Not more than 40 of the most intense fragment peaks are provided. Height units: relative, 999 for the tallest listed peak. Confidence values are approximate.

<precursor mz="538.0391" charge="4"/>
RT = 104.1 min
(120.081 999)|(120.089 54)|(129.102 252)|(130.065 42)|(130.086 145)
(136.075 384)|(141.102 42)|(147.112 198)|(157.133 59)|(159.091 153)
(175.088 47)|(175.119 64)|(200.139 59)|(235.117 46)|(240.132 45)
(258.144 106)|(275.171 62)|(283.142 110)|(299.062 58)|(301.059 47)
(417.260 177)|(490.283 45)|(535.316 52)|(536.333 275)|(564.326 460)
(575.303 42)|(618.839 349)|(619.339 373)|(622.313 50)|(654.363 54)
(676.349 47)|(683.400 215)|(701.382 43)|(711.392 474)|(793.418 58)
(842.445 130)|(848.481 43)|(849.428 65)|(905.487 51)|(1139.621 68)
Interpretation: RLFFFMAPPHQLEFIQK
Conf.: 99%
Modified residues: none; Chemical formula: C105H153N25O22S; Calculated monoisotopic mass: 2148.1343 Da; Precursor mass error: -3.2 ppm; Share of listed intensity explained: 74%; Bonds covered: 9 of 16; Species: Homo sapiens; Observed mass: 2148.127 Da; Residues whose order the peaks leave open: R1-F3, P9-E13, F14-I15
Assigned peaks:
(120.081 999) <immonium F>|(120.089 54) <unknown>|(129.102 252) <y1-H2O>|(130.065 42) <unknown>|(130.086 145) <y1-NH3>
(136.075 384) <unknown>|(141.102 42) <unknown>|(147.112 198) <y1>|(157.133 59) <unknown>|(159.091 153) <unknown>
(175.088 47) <unknown>|(175.119 64) <unknown>|(200.139 59) <unknown>|(235.117 46) <internal-PH>|(240.132 45) <unknown>
(258.144 106) <y2-NH3>|(275.171 62) <y2>|(283.142 110) <unknown>|(299.062 58) <unknown>|(301.059 47) <unknown>
(417.260 177) <b3>|(490.283 45) <unknown>|(535.316 52) <y4>|(536.333 275) <a4>|(564.326 460) <b4>
(575.303 42) <unknown>|(618.839 349) <y10²⁺>|(619.339 373) <y10²⁺ iso1>|(622.313 50) <unknown>|(654.363 54) <y11²⁺>
(676.349 47) <unknown>|(683.400 215) <a5>|(701.382 43) <unknown>|(711.392 474) <b5>|(793.418 58) <y13²⁺>
(842.445 130) <b6>|(848.481 43) <unknown>|(849.428 65) <unknown>|(905.487 51) <unknown>|(1139.621 68) <y9>

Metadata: The sample was obtained from Homo sapiens. Experimental condition: run type: fraction series; strain: HEK293; material: cells; dose: 1 mg peptide; fraction: 06. Proteins were subjected to digestion with trypsin. Fragmentation was carried out by HCD.